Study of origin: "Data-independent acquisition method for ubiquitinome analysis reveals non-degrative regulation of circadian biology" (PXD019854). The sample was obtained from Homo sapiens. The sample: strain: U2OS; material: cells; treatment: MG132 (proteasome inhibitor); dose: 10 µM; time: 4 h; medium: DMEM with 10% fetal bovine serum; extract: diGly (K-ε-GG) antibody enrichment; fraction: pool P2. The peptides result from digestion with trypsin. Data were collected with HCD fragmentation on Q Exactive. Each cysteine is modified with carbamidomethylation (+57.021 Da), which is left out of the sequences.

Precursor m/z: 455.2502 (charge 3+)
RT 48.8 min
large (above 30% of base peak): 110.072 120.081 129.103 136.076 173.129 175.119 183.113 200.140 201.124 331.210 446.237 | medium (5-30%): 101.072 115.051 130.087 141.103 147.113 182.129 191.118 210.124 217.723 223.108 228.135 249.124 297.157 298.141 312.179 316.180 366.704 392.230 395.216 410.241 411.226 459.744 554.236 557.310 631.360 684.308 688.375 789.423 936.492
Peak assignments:
m/z 175.119: y_1 +R
m/z 331.210: y_3 +GV
m/z 446.237: y_4 +D
m/z 688.375: y_5 +K[GG]
m/z 789.423: y_6 +T
m/z 395.216: y_6++
m/z 936.492: y_7 +F
m/z 228.135: b_2 +QV
m/z 459.744: y_7-H2O++
m/z 210.124: b_2-H2O
m/z 297.157: b_3-H2O
m/z 298.141: b_3-NH3
m/z 410.241: b_4-H2O
m/z 411.226: b_4-NH3
m/z 557.310: b_5-H2O
m/z 101.072: a_1
m/z 200.140: a_2
m/z 173.129: internal SL-CO
m/z 183.113: internal SL-H2O
m/z 201.124: internal SL
m/z 249.124: internal FT
m/z 120.081: imm. F
Match: QVSLFTK[GG]DGVR (0.99)
Mods: a diglycine remnant of ubiquitin on K7
Chemical formula: C59H98N18O19
Error: +2.3 ppm
Matched intensity: 66%
Bonds covered: 7 of 10
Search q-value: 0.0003
Source protein: Intraflagellar transport protein 122 homolog (IFT122, Q9HBG6)
Location: 303-313
Protein's organism: Homo sapiens
Measured neutral mass: 1362.729 Da